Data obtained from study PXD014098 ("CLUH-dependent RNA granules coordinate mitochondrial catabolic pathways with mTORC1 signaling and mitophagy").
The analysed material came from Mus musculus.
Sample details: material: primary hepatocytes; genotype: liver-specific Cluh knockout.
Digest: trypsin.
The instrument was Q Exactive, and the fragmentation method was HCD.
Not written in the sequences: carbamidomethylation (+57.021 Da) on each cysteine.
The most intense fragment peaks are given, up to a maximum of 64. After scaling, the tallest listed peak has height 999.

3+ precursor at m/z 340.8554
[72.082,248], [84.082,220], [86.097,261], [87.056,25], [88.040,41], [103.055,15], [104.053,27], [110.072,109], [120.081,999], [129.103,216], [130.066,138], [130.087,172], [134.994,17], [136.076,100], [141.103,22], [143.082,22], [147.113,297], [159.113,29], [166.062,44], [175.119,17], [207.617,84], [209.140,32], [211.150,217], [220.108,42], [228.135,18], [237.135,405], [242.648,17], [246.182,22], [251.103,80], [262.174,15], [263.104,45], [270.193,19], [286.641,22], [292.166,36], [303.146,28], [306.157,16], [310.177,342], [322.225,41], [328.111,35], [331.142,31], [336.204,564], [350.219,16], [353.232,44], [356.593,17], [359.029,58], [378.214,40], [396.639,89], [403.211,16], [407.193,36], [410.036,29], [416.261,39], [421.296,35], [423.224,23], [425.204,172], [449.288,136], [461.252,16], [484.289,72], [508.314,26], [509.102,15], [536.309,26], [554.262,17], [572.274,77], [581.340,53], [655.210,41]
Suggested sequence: VHVIFN[+0.9840]YK
Est. probability: 0.99
Elemental formula: C50H73N11O12
Mass error: +0.3 ppm
Intensity explained: 73%
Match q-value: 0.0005
Source protein: Calreticulin (Calr, P14211)
Protein's organism: Mus musculus
Peak annotations: 72.082 Imm-V, 84.082 Imm-K-NH3, 86.097 Imm-L/I, 110.072 Imm-H, 120.081 Imm-F, 129.103 y1-H2O+, 130.087 y1-NH3+, 136.076 Imm-Y, 147.113 y1+, 209.140 a2+, 237.135 b2+, 263.104 internal FN[+0.9840], 286.641 y4++, 292.166 y2-H2O+, 310.177 y2+, 336.204 b3+, 350.219 internal HVI, 407.193 y3-H2O+, 421.296 a4+, 425.204 y3+, 449.288 b4+, 554.262 y4-H2O+, 572.274 y4+